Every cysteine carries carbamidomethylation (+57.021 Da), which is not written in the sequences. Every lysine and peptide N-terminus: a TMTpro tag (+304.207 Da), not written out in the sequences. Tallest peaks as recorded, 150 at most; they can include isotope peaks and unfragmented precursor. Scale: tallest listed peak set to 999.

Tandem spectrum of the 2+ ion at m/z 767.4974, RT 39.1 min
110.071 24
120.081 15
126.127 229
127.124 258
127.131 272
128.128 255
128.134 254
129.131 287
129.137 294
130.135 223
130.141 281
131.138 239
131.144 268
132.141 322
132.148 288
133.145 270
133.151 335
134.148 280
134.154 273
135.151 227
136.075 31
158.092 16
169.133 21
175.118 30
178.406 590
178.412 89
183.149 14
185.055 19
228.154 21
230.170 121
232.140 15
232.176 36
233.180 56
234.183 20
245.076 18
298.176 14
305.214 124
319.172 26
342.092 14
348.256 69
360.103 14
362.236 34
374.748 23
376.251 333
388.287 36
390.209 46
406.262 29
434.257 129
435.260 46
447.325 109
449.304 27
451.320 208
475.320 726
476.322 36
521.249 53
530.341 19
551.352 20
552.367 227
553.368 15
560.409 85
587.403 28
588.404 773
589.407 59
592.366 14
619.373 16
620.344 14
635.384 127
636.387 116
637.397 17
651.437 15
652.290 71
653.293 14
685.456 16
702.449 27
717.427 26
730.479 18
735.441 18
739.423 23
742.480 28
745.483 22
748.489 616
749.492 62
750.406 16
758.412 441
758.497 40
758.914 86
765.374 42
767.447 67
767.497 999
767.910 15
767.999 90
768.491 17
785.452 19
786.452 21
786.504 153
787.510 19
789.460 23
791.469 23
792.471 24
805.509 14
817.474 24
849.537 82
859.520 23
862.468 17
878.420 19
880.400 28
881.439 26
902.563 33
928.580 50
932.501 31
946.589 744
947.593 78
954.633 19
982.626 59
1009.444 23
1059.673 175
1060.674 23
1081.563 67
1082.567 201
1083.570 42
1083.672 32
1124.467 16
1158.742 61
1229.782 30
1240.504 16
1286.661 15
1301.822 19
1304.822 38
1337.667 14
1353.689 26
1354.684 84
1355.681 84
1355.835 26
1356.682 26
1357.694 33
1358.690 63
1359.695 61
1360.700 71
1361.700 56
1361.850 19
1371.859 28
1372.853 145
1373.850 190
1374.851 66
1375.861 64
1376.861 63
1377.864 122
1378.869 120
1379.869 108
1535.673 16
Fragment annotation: 126.13 is reporter ion, 127.12 is reporter ion, 127.13 is reporter ion, 128.13 is reporter ion, 128.13 is reporter ion, 129.13 is reporter ion, 129.14 is reporter ion, 130.14 is reporter ion, 130.14 is reporter ion, 131.14 is reporter ion, 131.14 is reporter ion, 132.14 is reporter ion, 132.15 is reporter ion, 133.15 is reporter ion, 133.15 is reporter ion, 134.15 is reporter ion, 134.15 is reporter ion, 135.15 is reporter ion, 298.18 is int. TPV, 305.21 is whole tag, 348.26 is a1, 374.75 is y4++, 376.25 is b1, 447.33 is a2, 451.32 is y1, 475.32 is b2, 476.32 is b2 isotope, 530.34 is y7++, 552.37 is y2, 553.37 is y2 isotope, 560.41 is a3, 588.40 is b3, 589.41 is b3 isotope, 651.44 is y3, 685.46 is b4, 730.48 is y4-H2O, 748.49 is y4, 749.49 is y4 isotope, 758.50 is p-H2O++, 767.50 is p++, 768.00 is p++ isotope, 786.50 is b5, 787.51 is b5 isotope, 849.54 is y5, 928.58 is y6-H2O, 946.59 is y6, 947.59 is y6 isotope, 954.63 is a7, 982.63 is b7, 1059.67 is y7, 1060.67 is y7 isotope, 1083.67 is b8, 1158.74 is y8
Top hit: AVLPTPVTK (confident, 99%)
Formula: C59[13C]14H126N12[15N]4O18; Calculated monoisotopic mass: 1532.9787 Da; Intensity explained: 68%; Protein match: Lysine-specific demethylase PHF2 (PHF2, O75151); Protein positions: 712-720; Organism: Homo sapiens; Residues the ladder does not order: none

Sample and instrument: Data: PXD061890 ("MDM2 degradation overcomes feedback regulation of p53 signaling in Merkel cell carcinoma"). The sample was taken from Homo sapiens. The digesting enzyme was trypsin. Instrument used: Orbitrap Fusion Lumos. Fragmentation used: HCD.